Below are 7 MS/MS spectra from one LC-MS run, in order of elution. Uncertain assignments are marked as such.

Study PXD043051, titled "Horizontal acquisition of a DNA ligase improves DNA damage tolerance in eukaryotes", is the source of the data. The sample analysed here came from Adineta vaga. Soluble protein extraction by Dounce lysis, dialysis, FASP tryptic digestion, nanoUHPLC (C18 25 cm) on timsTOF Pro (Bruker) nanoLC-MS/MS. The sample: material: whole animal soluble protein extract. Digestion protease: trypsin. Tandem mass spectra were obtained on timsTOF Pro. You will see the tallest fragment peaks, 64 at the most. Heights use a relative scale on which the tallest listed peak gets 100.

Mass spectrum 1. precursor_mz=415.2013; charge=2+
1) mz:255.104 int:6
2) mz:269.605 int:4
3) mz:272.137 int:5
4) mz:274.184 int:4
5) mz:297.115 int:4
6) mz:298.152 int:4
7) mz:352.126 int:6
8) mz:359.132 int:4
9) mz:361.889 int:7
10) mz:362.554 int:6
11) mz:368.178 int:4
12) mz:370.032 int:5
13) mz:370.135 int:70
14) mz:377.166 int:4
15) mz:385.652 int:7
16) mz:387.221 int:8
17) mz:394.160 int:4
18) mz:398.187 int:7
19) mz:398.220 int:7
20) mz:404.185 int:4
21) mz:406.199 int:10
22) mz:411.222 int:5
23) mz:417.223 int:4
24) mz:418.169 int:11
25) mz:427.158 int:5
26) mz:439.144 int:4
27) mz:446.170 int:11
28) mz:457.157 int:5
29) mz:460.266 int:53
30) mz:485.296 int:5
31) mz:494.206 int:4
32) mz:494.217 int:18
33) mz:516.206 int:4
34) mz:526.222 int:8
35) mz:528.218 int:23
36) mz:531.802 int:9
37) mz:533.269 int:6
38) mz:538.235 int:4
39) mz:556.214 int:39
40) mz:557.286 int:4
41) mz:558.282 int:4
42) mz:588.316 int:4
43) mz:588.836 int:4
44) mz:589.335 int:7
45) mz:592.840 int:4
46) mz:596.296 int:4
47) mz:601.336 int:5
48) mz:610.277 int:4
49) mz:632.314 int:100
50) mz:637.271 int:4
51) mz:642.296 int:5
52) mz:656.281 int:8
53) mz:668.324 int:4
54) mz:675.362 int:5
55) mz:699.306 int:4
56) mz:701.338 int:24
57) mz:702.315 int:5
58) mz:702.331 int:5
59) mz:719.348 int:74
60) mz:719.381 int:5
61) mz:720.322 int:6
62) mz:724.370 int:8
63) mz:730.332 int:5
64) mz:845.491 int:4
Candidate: QS[-18.0106]GDWVR [50%]; or QSGD[-18.0106]WVR [5%]; or anything else [45%]
Too few site-determining ions to place the modification firmly.
Ion assignments under the best match: 274.18 y2 | 352.13 b4-H2O | 359.13 int. GDW | 370.14 b4 | 406.20 precursor-H2O^2 | 460.27 y3 | 528.22 a5 | 556.21 b5 | 557.29 y4-H2O | 632.31 y5 | 637.27 b6-H2O | 701.34 y6

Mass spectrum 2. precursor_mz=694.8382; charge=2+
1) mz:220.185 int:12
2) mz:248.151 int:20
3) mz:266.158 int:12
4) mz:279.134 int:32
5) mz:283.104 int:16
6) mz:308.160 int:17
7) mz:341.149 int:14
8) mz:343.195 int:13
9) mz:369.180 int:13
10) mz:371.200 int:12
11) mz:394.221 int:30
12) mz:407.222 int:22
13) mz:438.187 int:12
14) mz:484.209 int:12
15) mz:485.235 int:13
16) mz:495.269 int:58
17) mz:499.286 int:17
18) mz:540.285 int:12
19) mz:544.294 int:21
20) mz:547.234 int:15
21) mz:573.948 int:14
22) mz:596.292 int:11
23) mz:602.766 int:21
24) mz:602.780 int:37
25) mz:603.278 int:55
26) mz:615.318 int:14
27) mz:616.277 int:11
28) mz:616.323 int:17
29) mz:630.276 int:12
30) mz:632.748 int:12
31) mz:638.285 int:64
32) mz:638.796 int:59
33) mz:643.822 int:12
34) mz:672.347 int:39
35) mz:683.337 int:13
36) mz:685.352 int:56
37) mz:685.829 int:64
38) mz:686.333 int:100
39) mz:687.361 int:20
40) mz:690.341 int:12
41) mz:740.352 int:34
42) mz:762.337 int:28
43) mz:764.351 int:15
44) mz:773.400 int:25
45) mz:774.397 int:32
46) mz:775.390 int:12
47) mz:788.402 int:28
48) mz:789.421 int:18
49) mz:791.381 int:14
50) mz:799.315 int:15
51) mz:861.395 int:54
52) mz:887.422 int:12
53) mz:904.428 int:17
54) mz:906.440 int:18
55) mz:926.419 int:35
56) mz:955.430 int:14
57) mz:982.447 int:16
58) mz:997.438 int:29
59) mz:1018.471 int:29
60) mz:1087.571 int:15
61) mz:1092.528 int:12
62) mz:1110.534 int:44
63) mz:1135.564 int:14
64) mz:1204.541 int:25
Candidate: LAGENMTGAHKPY [99%]
Error: +4.6 ppm | Share of listed intensity explained: 43% | Cleavage: one end was not made by the enzyme
Ion assignments: 279.13 y2 | 394.22 int. GAHK | 407.22 y3 | 485.24 b5 | 544.29 y4 | 602.78 y11^2 | 603.28 y11^2 iso1 | 615.32 y5 | 616.28 b6 | 638.29 y12^2 | 672.35 y6 | 685.83 precursor-H2O^2 | 686.33 precursor-NH3^2 | 773.40 y7 | 887.42 y8-NH3 | 904.43 y8 | 982.45 b10 | 1018.47 y9 | 1092.53 b11-H2O | 1110.53 b11 | 1204.54 y11

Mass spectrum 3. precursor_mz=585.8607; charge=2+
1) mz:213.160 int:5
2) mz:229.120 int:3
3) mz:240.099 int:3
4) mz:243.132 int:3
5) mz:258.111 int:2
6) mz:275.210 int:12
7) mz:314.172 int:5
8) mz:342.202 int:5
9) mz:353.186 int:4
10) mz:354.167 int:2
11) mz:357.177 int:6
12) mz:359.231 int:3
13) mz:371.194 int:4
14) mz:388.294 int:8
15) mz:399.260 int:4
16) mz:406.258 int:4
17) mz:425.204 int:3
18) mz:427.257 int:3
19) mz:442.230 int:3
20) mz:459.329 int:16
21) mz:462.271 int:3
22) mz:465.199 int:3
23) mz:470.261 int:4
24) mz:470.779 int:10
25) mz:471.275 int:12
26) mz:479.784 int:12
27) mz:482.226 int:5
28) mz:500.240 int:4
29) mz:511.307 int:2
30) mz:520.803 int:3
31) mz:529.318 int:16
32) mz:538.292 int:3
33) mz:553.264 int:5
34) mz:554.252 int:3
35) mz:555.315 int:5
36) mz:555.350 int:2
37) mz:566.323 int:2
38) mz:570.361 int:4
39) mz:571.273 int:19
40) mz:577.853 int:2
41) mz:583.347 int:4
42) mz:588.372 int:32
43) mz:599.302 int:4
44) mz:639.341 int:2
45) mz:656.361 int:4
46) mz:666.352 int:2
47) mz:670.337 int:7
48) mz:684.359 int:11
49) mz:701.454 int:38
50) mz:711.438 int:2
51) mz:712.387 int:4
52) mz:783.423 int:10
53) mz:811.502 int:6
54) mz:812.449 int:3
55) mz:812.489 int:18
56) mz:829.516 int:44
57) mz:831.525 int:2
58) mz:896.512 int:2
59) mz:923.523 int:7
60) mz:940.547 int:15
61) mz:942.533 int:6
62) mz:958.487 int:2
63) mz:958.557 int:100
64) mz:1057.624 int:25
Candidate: none found

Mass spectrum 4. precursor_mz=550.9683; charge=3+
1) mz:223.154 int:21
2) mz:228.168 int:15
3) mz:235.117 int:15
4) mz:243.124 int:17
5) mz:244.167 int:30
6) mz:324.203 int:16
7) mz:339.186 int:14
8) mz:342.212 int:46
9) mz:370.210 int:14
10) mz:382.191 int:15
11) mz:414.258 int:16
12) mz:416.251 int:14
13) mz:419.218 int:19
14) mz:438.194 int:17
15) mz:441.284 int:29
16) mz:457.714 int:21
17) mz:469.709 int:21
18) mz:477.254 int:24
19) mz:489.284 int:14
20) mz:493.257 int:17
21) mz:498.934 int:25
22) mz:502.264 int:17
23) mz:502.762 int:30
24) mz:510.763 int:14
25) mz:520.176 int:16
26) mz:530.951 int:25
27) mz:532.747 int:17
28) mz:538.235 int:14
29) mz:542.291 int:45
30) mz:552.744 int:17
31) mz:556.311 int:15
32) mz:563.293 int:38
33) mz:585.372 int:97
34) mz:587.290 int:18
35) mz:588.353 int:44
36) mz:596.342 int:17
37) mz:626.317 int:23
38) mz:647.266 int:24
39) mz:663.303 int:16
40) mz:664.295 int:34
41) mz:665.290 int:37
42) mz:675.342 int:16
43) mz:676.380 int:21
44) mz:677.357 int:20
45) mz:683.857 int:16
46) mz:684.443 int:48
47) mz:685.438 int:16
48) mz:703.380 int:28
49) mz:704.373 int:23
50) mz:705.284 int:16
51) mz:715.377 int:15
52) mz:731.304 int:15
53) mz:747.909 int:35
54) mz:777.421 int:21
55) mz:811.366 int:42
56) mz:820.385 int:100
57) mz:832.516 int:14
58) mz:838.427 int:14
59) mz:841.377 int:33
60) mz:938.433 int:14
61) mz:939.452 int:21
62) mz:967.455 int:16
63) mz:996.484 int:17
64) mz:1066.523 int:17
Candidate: GVKQQ[+0.9840]YDFVNKVPK [60%]; or GVKQ[+0.9840]QYDFVNKVPK [40%]
Too few site-determining ions to place the modification firmly.
Ion assignments under the best match: 244.17 y2 | 342.21 int. VNK | 441.28 int. VNKV | 489.28 int. FVNK | 542.29 b5 | 585.37 y5 | 675.34 y11-NH3^2 | 683.86 y11^2 | 684.44 y6 | 704.37 b12^2 | 747.91 y12^2 | 820.39 b7 | 967.46 b8 | 1066.52 b9

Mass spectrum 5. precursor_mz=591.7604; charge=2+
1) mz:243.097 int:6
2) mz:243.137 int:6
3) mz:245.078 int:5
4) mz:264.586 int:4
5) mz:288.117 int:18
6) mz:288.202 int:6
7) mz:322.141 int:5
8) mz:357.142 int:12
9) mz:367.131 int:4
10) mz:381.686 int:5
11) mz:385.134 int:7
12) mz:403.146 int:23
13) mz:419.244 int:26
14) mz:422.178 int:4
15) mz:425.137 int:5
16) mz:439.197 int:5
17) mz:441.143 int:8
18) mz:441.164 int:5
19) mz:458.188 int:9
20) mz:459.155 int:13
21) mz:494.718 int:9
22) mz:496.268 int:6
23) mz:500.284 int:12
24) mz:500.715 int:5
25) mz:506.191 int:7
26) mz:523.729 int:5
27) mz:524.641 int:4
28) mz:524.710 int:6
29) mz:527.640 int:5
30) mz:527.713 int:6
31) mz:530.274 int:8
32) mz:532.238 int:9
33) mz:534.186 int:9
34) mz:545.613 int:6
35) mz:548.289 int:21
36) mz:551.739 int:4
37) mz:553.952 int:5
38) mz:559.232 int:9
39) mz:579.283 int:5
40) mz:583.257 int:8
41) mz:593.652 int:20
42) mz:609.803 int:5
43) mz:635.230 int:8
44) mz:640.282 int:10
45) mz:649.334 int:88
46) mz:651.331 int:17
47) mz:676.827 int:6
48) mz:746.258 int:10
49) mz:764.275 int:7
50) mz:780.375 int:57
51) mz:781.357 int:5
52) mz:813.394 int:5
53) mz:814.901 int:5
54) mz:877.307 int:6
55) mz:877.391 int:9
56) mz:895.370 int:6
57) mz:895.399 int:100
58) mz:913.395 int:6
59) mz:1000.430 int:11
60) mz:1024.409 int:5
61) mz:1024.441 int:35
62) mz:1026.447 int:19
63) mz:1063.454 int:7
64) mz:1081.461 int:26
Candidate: SAT[+27.9949]DMETIMR [40%]; or SAT[+27.9949]DMETLMR [40%]; or anything else [20%]
The sequence fits with Ile and with Leu.
Ion assignments under the best match: 245.08 int. T[+27.9949]D | 288.12 b3 | 381.69 y6-H2O^2 | 385.13 b4-H2O | 403.15 b4 | 419.24 y3 | 439.20 y7-H2O^2 | 506.19 a5 | 534.19 b5 | 649.33 y5 | 764.28 b7 | 780.38 y6 | 877.39 y7-H2O | 895.40 y7 | 1024.44 y8

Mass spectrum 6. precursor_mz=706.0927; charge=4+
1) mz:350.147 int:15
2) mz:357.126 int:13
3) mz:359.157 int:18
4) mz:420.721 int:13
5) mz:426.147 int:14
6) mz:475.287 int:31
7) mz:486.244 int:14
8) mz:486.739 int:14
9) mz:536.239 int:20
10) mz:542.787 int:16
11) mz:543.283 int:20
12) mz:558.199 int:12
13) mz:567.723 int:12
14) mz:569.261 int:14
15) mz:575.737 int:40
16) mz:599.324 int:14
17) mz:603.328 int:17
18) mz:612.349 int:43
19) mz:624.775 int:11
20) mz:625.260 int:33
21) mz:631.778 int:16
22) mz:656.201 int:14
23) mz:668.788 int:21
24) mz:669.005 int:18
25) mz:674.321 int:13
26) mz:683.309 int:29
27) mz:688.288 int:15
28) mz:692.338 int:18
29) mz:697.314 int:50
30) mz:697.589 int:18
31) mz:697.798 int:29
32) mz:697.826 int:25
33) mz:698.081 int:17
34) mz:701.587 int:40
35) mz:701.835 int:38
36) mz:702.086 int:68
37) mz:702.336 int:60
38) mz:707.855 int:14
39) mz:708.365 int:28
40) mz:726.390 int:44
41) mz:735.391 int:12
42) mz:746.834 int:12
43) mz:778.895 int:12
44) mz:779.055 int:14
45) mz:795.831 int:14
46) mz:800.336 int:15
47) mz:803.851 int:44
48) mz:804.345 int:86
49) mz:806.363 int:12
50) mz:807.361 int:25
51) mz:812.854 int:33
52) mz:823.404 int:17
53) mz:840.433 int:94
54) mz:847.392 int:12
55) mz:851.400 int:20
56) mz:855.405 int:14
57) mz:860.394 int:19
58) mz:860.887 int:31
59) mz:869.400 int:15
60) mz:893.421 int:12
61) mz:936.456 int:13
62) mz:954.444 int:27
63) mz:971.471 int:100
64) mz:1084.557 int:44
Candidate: [+27.9949]-QM[+15.9949]NNSAKPHDVSGVDLLMNNHQSLK [15%]; or QM[+15.9949]NNS[+27.9949]AKPHDVSGVDLLMNNHQSLK [10%]; or anything else [75%]
Too few site-determining ions to place the modification firmly.
Ion assignments under the best match: 350.15 int. PHD | 359.16 int. DVSG | 420.72 y7^2 | 475.29 y4 | 486.24 y8^2 | 542.79 y9^2 | 575.74 b10-NH3^2 | 599.32 y10^2 | 612.35 y5 | 624.78 b11-H2O^2 | 625.26 b11-NH3^2 | 668.79 b12-NH3^2 | 701.59 precursor-H2O^4 | 701.84 precursor-NH3^4 | 702.09 precursor-NH3^4 iso1 | 702.34 precursor-NH3^4 iso2 | 726.39 y6 | 746.83 b14-NH3^2 | 800.34 b7-H2O | 803.85 b15-H2O^2 | 804.35 b15-NH3^2 | 812.85 b15^2 | 823.40 y7-NH3 | 840.43 y7 | 851.40 b8-CH4SO | 860.39 b16-H2O^2 | 860.89 b16-NH3^2 | 869.40 b16^2 | 954.44 y8-NH3 | 971.47 y8 | 1084.56 y9

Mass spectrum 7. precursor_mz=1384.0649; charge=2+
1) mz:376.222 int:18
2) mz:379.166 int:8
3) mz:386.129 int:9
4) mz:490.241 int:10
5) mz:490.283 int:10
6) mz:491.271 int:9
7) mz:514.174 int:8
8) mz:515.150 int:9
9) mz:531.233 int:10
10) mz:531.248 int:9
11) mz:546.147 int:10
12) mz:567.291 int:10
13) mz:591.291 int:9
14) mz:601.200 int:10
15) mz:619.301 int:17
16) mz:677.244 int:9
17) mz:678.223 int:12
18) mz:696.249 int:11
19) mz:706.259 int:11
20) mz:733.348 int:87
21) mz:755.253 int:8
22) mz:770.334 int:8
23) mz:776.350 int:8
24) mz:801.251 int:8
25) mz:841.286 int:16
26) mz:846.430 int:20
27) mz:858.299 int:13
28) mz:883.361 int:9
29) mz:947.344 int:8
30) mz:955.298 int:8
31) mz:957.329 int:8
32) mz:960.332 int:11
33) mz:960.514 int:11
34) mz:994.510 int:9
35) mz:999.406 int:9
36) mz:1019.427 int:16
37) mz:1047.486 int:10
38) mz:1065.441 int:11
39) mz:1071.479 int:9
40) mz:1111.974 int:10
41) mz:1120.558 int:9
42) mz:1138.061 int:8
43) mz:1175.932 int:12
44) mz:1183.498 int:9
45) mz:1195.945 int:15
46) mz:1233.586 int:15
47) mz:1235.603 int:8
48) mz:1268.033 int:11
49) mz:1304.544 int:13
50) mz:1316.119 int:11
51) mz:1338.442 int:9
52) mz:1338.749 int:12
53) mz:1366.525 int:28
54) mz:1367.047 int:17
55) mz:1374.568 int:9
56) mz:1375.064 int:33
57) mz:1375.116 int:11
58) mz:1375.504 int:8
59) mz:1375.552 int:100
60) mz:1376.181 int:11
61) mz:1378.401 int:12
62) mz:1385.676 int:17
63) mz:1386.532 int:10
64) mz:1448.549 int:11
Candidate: QC[+57.0215]NEYYNC[+57.0215]DTNANC[+57.0215]LINENTQK as its M+1 isotope [75%]; or QC[+57.0215]NEYYN[+0.9840]C[+57.0215]DTNANC[+57.0215]LINENTQK [5%]; or QC[+57.0215]NEYYNC[+57.0215]DTN[+0.9840]ANC[+57.0215]LINENTQK [5%]
The 1 Da shift has two readings: isotope or deamidation.
Ion assignments under the best match: 376.22 y3 | 514.17 b4-H2O | 515.15 b4-NH3 | 619.30 y5 | 677.24 b5-H2O | 678.22 b5-NH3 | 733.35 y6 | 841.29 b6-NH3 | 846.43 y7 | 858.30 b6 | 1233.59 y10 | 1374.57 precursor-H2O^2 | 1375.06 precursor-NH3^2